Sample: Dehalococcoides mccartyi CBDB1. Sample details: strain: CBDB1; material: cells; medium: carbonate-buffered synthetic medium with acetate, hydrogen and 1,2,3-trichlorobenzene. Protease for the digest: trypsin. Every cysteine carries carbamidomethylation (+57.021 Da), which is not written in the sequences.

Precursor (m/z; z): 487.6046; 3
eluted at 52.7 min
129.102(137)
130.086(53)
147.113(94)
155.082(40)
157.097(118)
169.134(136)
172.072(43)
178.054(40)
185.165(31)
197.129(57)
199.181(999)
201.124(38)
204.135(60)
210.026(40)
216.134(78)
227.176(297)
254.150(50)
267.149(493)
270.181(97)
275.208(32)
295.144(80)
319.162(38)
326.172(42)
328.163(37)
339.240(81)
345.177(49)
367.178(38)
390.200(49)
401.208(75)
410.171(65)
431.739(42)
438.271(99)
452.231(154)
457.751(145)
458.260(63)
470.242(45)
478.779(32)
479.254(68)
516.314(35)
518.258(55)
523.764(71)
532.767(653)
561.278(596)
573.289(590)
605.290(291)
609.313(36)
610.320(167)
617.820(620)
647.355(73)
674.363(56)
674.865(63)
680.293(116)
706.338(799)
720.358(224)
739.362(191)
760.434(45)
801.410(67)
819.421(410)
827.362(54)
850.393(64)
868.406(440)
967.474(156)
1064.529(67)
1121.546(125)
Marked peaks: 147.113 [y1 +K] | 275.208 [y2 +K] | 438.271 [y3 +Y] | 610.320 [y5 +GD] | 739.362 [y6 +E] | 868.406 [y7 +E] | 967.474 [y8 +V] | 1064.529 [y9 +P] | 532.767 [y9²⁺] | 1121.546 [y10 +G] | 561.278 [y10²⁺] | 617.820 [y11²⁺ +L] | 674.363 [y12²⁺ +I] | 227.176 [b2 +LI] | 129.102 [y1-H2O] | 130.086 [y1-NH3] | 850.393 [y7-H2O] | 523.764 [y9-H2O²⁺] | 199.181 [a2] | 155.082 [int GP] | 169.134 [int PV-CO] | 197.129 [int PV] | 254.150 [int GPV] | 326.172 [int PVE] | 674.865 [y12²⁺ isotope]
Peptide candidates:
1) LILGPVEEGDYKK, near certain
Mass error: -0.2 ppm
Bond coverage: 11 of 12
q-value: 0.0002
Protein: Carbon monoxide dehydrogenase/acetyl-CoA synthase small subunit (acsD, A0A916KM58)
Residues: 153-165
Residues the ladder does not order: G9-D10